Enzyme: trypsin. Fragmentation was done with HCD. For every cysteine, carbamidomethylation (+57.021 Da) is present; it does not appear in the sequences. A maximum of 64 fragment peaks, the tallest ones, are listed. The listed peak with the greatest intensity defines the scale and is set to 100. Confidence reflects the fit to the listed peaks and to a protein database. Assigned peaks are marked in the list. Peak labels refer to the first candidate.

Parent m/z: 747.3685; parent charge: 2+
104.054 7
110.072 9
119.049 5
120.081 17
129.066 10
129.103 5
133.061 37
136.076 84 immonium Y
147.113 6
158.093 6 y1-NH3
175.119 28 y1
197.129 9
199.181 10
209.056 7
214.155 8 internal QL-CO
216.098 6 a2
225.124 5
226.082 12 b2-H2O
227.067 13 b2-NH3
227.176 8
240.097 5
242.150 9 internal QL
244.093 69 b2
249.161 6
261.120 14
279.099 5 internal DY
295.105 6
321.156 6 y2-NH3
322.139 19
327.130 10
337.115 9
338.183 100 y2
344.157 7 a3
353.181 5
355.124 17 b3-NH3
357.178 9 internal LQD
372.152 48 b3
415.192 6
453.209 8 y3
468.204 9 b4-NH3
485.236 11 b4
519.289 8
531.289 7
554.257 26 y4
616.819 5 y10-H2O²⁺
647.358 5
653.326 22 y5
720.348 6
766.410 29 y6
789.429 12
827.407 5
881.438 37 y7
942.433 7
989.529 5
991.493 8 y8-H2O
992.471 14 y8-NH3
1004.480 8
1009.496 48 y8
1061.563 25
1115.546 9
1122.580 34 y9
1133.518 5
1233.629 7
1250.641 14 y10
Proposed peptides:
  DQQLQDLVTDYR (99%)
Mods: none; Molecular formula: C63H100N18O24; Explained intensity: 68%; Cleavages seen: 10 of 11; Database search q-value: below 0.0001; Precursor neutral mass: 1492.722 Da; Residues whose order the peaks leave open: D1-Q2